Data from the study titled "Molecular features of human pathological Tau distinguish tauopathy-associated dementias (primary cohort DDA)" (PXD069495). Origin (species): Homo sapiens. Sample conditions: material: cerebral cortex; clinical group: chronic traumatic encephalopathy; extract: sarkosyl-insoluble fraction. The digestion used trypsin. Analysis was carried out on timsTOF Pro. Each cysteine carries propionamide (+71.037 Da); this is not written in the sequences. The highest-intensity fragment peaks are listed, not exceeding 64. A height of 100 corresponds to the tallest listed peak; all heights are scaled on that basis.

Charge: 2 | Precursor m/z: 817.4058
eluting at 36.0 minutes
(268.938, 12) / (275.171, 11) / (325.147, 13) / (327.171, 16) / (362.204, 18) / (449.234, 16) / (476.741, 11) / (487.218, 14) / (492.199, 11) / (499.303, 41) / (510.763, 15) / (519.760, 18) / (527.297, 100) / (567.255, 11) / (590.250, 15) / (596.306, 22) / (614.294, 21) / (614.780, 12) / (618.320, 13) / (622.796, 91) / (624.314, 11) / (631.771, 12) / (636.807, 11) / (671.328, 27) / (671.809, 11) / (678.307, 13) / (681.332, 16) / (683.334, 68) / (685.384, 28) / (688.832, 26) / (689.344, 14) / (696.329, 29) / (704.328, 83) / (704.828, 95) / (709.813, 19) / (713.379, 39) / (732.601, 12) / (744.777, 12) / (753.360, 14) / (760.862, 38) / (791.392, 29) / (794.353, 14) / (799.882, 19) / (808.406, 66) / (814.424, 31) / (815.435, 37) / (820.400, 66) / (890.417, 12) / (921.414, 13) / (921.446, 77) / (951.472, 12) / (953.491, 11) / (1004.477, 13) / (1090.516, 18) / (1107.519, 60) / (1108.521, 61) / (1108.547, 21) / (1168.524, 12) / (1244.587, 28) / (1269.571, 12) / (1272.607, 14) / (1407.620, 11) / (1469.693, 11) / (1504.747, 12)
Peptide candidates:
#1 ILYHWTHSFSSQK: 99%
Mods: none
Formula: C77H108N20O20
Mass error: -4.8 ppm
Backbone bonds with an ion: 11 of 12
Source protein: Ganglioside-induced differentiation-associated protein 1 (GDAP1, Q8TB36)
Species: Homo sapiens
Measured neutral mass: 1632.797 Da
What each peak is: y2 (275.171), y3 (362.204), y4 (449.234), a4 (499.303), b8-H2O++ (510.763), b8++ (519.760), b4 (527.297), y5 (596.306), y10++ (622.796), b10++ (636.807), b11-H2O++ (671.328), y6 (683.334), a5 (685.384), y11++ (704.328), y11++ 13C (704.828), b5 (713.379), y12++ (760.862), parent-H2O++ (808.406), b6 (814.424), y7 (820.400), y8 (921.446), b7 (951.472), y9-NH3 (1090.516), y9 (1107.519), y9 13C (1108.521), y10 (1244.587), b10 (1272.607), y11 (1407.620), b12-H2O (1469.693)